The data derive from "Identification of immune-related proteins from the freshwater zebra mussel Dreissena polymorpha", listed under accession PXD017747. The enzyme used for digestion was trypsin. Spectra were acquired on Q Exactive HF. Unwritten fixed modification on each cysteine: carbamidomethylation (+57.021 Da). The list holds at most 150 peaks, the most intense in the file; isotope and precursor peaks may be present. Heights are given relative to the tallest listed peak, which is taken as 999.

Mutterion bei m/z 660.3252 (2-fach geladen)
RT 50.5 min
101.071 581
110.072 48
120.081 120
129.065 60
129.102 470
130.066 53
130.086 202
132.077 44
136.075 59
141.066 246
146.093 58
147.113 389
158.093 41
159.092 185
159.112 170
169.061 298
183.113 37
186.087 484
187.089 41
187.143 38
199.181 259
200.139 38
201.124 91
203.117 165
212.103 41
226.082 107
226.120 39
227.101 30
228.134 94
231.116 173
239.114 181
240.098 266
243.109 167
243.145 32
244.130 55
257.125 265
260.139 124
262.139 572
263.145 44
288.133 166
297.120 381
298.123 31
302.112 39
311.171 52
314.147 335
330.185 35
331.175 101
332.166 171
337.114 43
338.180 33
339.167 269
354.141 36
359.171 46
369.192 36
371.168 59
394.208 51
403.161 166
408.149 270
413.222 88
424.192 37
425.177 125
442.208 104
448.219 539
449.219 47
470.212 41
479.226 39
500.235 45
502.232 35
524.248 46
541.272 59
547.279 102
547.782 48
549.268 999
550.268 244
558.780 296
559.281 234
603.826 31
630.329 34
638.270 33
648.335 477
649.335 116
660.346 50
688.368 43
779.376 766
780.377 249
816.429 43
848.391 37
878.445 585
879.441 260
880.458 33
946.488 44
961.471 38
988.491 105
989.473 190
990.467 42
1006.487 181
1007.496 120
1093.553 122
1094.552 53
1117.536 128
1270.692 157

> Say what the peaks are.
101.071 -> immonium Q, 129.102 -> y1-H2O, 130.086 -> y1-NH3, 147.113 -> y1, 158.093 -> a2, 159.092 -> immonium W, 169.061 -> b2-NH3, 183.113 -> internal VT-H2O, 186.087 -> b2, 187.089 -> b2 iso1, 200.139 -> internal QV-CO, 201.124 -> internal VT, 228.134 -> internal QV, 231.116 -> internal VM, 243.109 -> internal NQ, 244.130 -> y2-H2O, 257.125 -> internal QQ, 260.139 -> internal TW-CO, 262.139 -> y2, 263.145 -> y2 iso1, 288.133 -> internal TW, 297.120 -> b3-NH3, 298.123 -> b3-NH3 iso1, 302.112 -> internal WD, 314.147 -> b3, 330.185 -> internal VMV, 332.166 -> internal MVT, 371.168 -> internal NQQ, 403.161 -> internal TWD, 424.192 -> b4-H2O, 425.177 -> b4-NH3, 442.208 -> b4, 448.219 -> y3, 449.219 -> y3 iso1, 502.232 -> internal VTWD, 524.248 -> b5-NH3, 541.272 -> b5, 549.268 -> y4, 550.268 -> y4 iso1, 558.780 -> y9-H2O^2+, 559.281 -> y9-H2O^2+ iso1, 630.329 -> y5-H2O, 648.335 -> y5, 649.335 -> y5 iso1, 779.376 -> y6, 780.377 -> y6 iso1, 878.445 -> y7, 879.441 -> y7 iso1, 988.491 -> y8-H2O, 989.473 -> y8-NH3, 1117.536 -> y9-NH3

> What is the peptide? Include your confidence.
1) ANQQVMVTWDK	99%

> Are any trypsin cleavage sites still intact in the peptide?
No missed cleavages.

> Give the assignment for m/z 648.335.
Peak at m/z 648.335, assigned y5: the last 5 residues (VTWDK), charge 1+.

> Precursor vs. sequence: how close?
The m/z should be 660.3243 in theory, so the error is +1.4 ppm.